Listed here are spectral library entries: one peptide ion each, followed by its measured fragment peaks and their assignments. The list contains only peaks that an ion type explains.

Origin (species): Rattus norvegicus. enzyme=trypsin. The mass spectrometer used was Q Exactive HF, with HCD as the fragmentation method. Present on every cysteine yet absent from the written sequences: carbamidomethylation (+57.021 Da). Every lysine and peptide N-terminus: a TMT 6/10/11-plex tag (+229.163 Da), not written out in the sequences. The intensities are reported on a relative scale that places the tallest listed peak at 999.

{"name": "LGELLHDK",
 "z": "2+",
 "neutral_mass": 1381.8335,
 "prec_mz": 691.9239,
 "mzs": [110.072, 230.171, 343.255, 376.276, 491.305, 529.319, 628.370, 642.406, 682.920, 741.455, 755.486, 1007.578, 1040.596],
 "intensities": [545, 999, 114, 800, 82, 103, 114, 81, 78, 74, 96, 138, 79],
 "ion": ["Imm-H", "whole tag", "b1", "y1", "y2", "b3", "y3", "b4", "p-H2O++", "y4", "b5", "b7", "y7"]}
Confidence: 99%

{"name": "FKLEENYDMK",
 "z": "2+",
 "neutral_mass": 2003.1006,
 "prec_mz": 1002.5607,
 "mzs": [136.076, 230.171, 376.277, 377.239, 507.317, 622.345, 734.498, 749.404, 814.441, 847.584, 899.449, 976.625, 993.546, 994.048, 1028.492, 1157.532, 1219.704, 1270.623, 1382.776, 1497.801, 1627.890, 1628.851],
 "intensities": [68, 642, 299, 81, 999, 94, 154, 133, 62, 93, 124, 113, 163, 252, 90, 82, 58, 104, 68, 561, 41, 97],
 "ion": ["Imm-Y", "whole tag", "y1", "b1", "y2", "y3", "b2", "b8++", "y9++", "b3", "y5", "b4", "p-H2O++", "p-NH3++", "y6", "y7", "b6", "y8", "b7", "b8", "y9", "b9"]}
Confidence: 99%